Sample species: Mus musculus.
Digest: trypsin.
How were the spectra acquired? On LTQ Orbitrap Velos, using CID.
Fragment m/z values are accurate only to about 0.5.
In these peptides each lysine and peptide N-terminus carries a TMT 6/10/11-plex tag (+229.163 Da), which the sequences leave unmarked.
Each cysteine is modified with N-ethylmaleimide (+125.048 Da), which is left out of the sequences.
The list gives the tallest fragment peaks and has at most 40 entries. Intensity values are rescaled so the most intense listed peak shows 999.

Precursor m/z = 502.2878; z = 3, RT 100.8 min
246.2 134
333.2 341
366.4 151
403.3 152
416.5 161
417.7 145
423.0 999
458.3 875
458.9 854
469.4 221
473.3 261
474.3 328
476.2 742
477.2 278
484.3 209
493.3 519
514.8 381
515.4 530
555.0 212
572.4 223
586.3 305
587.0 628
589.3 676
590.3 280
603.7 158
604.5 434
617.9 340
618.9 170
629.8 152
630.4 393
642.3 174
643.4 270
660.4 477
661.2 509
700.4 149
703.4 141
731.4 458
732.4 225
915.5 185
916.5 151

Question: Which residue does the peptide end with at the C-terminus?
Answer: Lysine (K)

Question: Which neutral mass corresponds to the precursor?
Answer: 1503.842 Da, from (m/z − 1.00728) × 3.

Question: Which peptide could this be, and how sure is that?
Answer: MDIASPPTSK (confidence 85%)

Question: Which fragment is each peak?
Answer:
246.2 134 ?
333.2 341 a1
366.4 151 ?
403.3 152 ?
416.5 161 ?
417.7 145 ?
423.0 999 b6++ or y6++
458.3 875 ?
458.9 854 y7++
469.4 221 ?
473.3 261 ?
474.3 328 ?
476.2 742 b2
477.2 278 b2 13C
484.3 209 ?
493.3 519 ?
514.8 381 ?
515.4 530 y8++
555.0 212 ?
572.4 223 ?
586.3 305 ?
587.0 628 ?
589.3 676 b3
590.3 280 b3 13C
603.7 158 ?
604.5 434 ?
617.9 340 ?
618.9 170 ?
629.8 152 ?
630.4 393 ?
642.3 174 b4-H2O
643.4 270 y4-H2O or b4-NH3
660.4 477 b4
661.2 509 y4
700.4 149 ?
703.4 141 ?
731.4 458 ?
732.4 225 ?
915.5 185 ?
916.5 151 ?

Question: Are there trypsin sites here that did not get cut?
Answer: It has none.

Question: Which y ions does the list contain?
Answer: y4, y7 and y8.

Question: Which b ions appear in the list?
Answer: b2, b3 and b4.